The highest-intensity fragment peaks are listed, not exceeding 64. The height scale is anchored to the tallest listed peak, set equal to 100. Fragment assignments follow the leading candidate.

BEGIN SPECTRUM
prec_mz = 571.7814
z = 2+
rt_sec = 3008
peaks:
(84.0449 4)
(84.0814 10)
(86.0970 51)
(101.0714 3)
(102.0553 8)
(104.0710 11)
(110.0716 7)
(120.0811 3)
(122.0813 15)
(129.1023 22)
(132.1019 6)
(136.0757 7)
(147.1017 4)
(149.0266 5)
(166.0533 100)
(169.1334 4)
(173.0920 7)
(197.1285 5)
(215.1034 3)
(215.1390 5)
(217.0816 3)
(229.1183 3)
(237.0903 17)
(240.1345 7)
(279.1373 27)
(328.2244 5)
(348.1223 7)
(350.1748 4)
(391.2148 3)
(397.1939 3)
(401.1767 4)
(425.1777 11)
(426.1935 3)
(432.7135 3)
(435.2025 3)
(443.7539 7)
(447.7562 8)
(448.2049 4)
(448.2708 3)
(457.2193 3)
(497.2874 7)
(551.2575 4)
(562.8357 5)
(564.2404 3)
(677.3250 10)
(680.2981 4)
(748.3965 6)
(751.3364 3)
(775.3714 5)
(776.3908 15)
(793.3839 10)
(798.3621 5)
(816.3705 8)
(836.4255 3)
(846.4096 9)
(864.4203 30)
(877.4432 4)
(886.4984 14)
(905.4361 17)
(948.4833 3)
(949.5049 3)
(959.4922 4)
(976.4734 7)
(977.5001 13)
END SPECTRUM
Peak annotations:
166.05,y1 +M(+15.99)
279.14,y2 +I
350.17,y3 +A
425.18,b4
680.30,b7 +PSA
793.38,b8 +L
397.19,b8++
864.42,b9 +A
432.71,b9++
977.50,b10 +I
215.14,y2-CH4SO
775.37,b8-H2O
846.41,b9-H2O
959.49,b10-H2O
836.43,a9
949.50,a10
84.04,imm. E-H2O
86.10,imm. L/I
102.06,imm. E
110.07,imm. H
Peptide call: GEHTPSALAIM(+15.99)
ID confidence: secure, 99%
Chemical formula: C48H79N13O17S
Precursor mass error: +3.9 ppm
Matched intensity: 51%
Backbone bonds with an ion: 5 of 10
From protein: Fructose-bisphosphate aldolase A (ALDOA, P04075)
Taxon: Homo sapiens
Measured neutral mass: 1141.548 Da
Order not shown by the fragments: G1-T4, P5-A7

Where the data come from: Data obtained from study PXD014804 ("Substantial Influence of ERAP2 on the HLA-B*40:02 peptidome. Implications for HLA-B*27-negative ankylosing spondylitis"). The biological source of the sample is Homo sapiens. The sample: strain: HMy2.C1R transfected with HLA-B*40:02; material: B lymphoblastoid cells; extract: HLA class I-bound peptides (W6/32 immunoaffinity, acid elution). No protease digestion was performed before the peptides were measured. Spectra were acquired by HCD fragmentation; the instrument was Q Exactive.